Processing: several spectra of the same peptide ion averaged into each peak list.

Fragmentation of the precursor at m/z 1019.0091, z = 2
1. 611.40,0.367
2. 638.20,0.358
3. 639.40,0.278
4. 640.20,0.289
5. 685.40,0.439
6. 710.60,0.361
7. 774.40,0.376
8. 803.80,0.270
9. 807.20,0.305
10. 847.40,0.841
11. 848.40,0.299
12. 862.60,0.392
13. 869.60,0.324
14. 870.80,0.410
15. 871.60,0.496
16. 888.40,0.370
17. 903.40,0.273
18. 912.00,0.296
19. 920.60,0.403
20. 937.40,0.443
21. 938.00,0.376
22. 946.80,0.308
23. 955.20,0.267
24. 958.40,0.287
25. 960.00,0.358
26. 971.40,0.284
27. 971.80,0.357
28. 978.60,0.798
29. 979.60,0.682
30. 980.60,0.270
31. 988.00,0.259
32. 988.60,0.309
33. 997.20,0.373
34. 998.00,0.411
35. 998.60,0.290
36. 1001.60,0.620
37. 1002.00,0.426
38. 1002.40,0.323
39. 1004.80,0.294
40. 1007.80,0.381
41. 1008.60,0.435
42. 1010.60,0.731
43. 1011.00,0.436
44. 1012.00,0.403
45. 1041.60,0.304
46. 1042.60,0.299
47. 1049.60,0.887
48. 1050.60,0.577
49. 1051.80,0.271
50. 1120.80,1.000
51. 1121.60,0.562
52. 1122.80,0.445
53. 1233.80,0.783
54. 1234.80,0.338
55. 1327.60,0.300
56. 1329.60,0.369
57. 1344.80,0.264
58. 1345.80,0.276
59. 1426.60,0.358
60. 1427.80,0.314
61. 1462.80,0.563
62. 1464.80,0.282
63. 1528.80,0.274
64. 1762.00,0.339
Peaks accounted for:
611.40,y5
710.60,y6 +V
847.40,y7 +H
978.60,y8 +M
1049.60,y9 +A
1120.80,y10 +A
1233.80,y11 +L
1462.80,y13 +TQ
870.80,y15²⁺ +NY
988.60,b9
1327.60,b12 +AMH
1762.00,b16
1344.80,y12-NH3
971.40,b9-NH3
848.40,y7 iso1
1050.60,y9 iso1
1234.80,y11 iso1
1345.80,y12-NH3 iso1
Sequence: TPVNYTQLAAMHVTYAEK
Estimated confidence: very strong, 99%
Modifications: none; Theoretical neutral mass: 2036.0037 Da; Residues whose order the peaks leave open: T1-V3, N4-Y5, T6-Q7, T14-A16, E17-K18

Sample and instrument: The sample material stems from Danio rerio. Acquired with CID fragmentation. Fragments were measured at unit resolution, so match them within 0.5 m/z.